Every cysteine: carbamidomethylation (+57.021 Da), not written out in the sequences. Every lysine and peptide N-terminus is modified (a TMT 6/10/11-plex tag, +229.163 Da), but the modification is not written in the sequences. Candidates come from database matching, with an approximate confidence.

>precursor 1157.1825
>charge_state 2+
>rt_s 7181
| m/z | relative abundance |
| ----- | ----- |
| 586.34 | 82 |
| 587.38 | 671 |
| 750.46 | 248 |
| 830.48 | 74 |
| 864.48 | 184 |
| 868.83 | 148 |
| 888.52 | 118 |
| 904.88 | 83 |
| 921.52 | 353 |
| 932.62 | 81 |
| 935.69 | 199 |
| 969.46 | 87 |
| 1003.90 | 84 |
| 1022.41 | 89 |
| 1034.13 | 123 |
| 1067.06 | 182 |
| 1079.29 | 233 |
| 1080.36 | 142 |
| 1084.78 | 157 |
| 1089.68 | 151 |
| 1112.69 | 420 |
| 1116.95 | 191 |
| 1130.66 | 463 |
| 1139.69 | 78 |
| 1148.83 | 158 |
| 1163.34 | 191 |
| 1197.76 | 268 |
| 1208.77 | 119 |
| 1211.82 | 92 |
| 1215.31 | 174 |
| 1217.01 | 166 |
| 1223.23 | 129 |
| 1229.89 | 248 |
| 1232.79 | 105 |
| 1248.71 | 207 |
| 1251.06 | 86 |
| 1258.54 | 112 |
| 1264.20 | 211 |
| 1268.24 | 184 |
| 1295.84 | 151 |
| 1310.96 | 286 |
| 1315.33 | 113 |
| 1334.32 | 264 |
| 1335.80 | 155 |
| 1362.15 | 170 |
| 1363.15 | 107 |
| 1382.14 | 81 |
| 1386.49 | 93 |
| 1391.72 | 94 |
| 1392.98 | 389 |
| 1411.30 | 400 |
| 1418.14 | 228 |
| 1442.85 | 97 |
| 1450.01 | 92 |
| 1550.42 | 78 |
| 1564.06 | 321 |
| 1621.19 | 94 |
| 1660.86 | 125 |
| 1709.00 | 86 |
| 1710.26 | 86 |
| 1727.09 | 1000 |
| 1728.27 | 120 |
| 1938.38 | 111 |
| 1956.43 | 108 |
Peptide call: KPFTAILYGNGPGYK
Assignment confidence: 99%
Lower-ranked matches: nothing close
Mods: only the fixed ones; Formula: C102[13C]12H176N21[15N]3O26; Backbone bonds with an ion: 10 of 14; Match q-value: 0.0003; Organism: Homo sapiens; Precursor neutral mass: 2312.350 Da
Fragment annotation: y14 at 1727.09 | b1 at 587.38 | b8 at 1392.98 | y7 at 921.52 | b10 at 1564.06 | y10 at 1310.96 | y9 at 1197.76 | y5 at 750.46 | b7 at 1229.89 | b6 at 1116.95 | y6 at 864.48 | y8 at 1084.78 | y14 isotope at 1728.27 | b14 at 1938.38 | b11 at 1621.19 | b7-H2O at 1211.82 | b9 at 1450.01 | y14-H2O at 1709.00 | b5 at 1003.90 | b4 at 932.62

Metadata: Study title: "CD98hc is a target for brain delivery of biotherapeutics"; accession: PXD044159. The sample analysed here came from Homo sapiens. Enzyme: trypsin. The mass spectrometer used was Orbitrap Fusion, with CID as the fragmentation method. Fragment m/z values are accurate only to about 0.5.